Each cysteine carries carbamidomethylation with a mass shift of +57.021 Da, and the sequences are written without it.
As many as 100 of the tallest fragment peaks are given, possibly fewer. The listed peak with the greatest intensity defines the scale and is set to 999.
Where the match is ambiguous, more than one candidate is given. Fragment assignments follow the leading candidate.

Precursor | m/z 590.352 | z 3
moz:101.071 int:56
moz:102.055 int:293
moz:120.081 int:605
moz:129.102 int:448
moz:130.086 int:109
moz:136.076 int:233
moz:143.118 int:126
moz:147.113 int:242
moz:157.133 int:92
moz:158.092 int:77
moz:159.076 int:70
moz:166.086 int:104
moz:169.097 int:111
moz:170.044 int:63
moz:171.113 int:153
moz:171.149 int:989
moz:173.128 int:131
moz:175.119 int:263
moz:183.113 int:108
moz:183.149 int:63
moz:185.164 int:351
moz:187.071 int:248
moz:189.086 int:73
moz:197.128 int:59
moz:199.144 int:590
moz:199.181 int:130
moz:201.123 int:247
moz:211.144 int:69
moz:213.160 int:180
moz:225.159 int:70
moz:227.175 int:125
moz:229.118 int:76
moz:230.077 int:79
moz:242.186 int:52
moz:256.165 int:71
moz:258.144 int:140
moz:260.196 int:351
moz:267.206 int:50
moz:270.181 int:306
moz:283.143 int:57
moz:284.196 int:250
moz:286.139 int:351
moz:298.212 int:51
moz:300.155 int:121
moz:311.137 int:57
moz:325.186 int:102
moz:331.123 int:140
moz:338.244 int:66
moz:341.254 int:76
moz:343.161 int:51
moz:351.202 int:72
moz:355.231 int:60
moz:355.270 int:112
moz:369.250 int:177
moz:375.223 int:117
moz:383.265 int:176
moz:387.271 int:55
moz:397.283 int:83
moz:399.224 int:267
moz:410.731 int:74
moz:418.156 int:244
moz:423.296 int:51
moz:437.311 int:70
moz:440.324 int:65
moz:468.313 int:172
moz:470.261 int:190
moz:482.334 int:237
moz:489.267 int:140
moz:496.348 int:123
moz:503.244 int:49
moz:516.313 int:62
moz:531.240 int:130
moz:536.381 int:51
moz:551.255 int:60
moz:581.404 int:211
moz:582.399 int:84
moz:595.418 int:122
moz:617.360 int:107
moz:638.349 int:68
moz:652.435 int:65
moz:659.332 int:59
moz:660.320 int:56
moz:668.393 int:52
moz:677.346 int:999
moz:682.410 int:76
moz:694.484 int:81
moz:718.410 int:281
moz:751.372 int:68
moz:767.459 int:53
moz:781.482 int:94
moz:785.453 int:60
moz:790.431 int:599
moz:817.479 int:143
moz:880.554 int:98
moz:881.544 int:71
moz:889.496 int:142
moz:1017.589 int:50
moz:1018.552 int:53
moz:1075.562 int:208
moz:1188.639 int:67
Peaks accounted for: 147.113 (y1) | 260.196 (y2) | 375.223 (y3) | 489.267 (y4) | 677.346 (y6) | 790.431 (y7) | 889.496 (y8) | 1075.562 (y10) | 1188.639 (y11) | 199.144 (b2) | 298.212 (b3) | 355.231 (b4) | 468.313 (b5) | 581.404 (b6) | 694.484 (b7) | 880.554 (b9) | 129.102 (y1-H2O) | 130.086 (y1-NH3) | 242.186 (y2-H2O) | 659.332 (y6-H2O) | 660.320 (y6-NH3) | 171.149 (a2) | 440.324 (a5) | 256.165 (VVG internal) | 270.181 (VGL internal) | 284.196 (GLL internal) | 286.139 (GEV internal) | 300.155 (LGE internal) | 331.123 (TND internal) | 343.161 (NDL internal) | 369.250 (VVGL internal) | 383.265 (VGLL internal) | 397.283 (GLLL internal) | 399.224 (LGEV internal) | 418.156 (STND internal) | 102.055 (imm(E))
Match: VVVGLLLGEVISTNDLK
How sure: high, 99%
Mods: none | Formula: C80H141N19O25 | Theoretical neutral mass: 1768.0346 Da | Matched intensity: 54% | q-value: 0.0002 | Stretches of unproven order: G8-E9, S12-T13

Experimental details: Proteins were subjected to digestion with trypsin. Acquired on Q Exactive HF with HCD.